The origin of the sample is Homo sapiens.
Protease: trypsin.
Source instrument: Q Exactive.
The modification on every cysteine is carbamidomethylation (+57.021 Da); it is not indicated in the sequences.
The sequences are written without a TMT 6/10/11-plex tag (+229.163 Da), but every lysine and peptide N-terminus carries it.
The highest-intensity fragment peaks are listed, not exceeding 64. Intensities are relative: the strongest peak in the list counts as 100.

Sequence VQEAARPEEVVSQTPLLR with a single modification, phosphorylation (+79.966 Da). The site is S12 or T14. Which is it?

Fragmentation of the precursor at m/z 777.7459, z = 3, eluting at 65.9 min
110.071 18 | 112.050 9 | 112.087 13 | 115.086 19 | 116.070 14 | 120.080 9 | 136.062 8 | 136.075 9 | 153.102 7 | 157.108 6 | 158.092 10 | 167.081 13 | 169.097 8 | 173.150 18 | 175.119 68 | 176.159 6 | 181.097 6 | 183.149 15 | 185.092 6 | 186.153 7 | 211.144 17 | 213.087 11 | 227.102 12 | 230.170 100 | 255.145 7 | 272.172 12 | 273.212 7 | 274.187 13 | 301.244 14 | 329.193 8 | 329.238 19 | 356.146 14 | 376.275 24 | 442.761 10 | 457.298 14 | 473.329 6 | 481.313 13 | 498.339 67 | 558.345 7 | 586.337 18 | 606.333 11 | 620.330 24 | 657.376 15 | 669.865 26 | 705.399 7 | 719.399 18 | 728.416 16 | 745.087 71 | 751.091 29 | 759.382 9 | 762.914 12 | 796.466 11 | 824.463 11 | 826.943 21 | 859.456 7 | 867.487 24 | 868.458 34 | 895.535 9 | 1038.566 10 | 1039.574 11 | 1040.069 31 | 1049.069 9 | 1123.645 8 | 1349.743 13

The modification must be on T14, not on S12, to fit b12++ at 762.914 and b13++ at 826.943. Result: site T14, VQEAARPEEVVSQT[+79.9663]PLLR.

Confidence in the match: 0.99
Explained peaks: 112.087 (immonium R-NH3), 157.108 (y1-H2O), 158.092 (y1-NH3), 175.119 (y1), 183.149 (int. PL-CO), 211.144 (int. PL), 227.102 (int. PE), 230.170 (whole tag), 301.244 (a1), 329.238 (b1), 356.146 (int. PEE), 442.761 (b6++), 457.298 (b2), 481.313 (y4-NH3), 498.339 (y4), 558.345 (a3), 586.337 (b3), 620.330 (b9++), 657.376 (b4), 669.865 (b10++), 719.399 (b11++), 728.416 (b5), 745.087 (precursor-H3PO4+++), 762.914 (b12++), 796.466 (y7-H3PO4), 824.463 (y15-H3PO4++), 826.943 (b13++), 867.487 (b6-NH3), 868.458 (b14-H3PO4++), 895.535 (y8-H3PO4), 1123.645 (y10-H3PO4), 1349.743 (y12-H3PO4)